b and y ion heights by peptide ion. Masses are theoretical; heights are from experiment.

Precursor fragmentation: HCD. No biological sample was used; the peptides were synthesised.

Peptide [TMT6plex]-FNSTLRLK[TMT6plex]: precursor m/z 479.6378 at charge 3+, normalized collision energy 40
376.276 = 100 (y1);
377.239 = 32 (b1);
379.776 = 6 (y4²⁺);
473.816 = 8 (y6²⁺);
474.777 = 19 (b6²⁺);
489.360 = 92 (y2);
491.282 = 42 (b2);
530.837 = 16 (y7²⁺);
578.314 = 43 (b3);
679.361 = 44 (b4);
792.445 = 14 (b5);
1060.668 = 6 (y7)

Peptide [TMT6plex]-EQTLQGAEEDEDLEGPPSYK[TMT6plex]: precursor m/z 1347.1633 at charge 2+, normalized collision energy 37
359.213 = 45 (b1);
376.276 = 64 (y1);
487.271 = 53 (b2);
539.339 = 34 (y2);
588.319 = 73 (b3);
626.371 = 11 (y3);
701.403 = 57 (b4);
723.424 = 36 (y4);
820.477 = 91 (y5);
829.462 = 58 (b5);
877.498 = 100 (y6);
886.483 = 28 (b6);
957.520 = 22 (b7);
1006.541 = 18 (y7);
1086.563 = 16 (b8);
1119.625 = 21 (y8);
1215.605 = 7 (b9);
1234.652 = 4 (y9);
1330.632 = 13 (b10);
1363.694 = 7 (y10);
1459.675 = 3 (b11);
1478.721 = 2 (y11);
1574.702 = 7 (b12);
1687.786 = 2 (b13);
1816.829 = 2 (b14)

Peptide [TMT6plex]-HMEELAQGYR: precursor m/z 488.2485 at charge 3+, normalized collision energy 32
175.119 = 13 (y1);
184.118 = 3 (b1²⁺);
249.638 = 8 (b2²⁺);
262.135 = 3 (y4²⁺);
297.653 = 2 (y5²⁺);
314.160 = 52 (b3²⁺);
338.182 = 4 (y2);
367.229 = 65 (b1);
378.681 = 100 (b4²⁺);
395.204 = 42 (y3);
435.223 = 23 (b5²⁺);
470.742 = 3 (b6²⁺);
498.270 = 24 (b2);
523.262 = 61 (y4);
594.299 = 96 (y5);
627.312 = 26 (b3);
707.383 = 30 (y6);
756.355 = 72 (b4);
836.426 = 20 (y7);
869.439 = 11 (b5);
940.476 = 6 (b6);
965.469 = 6 (y8)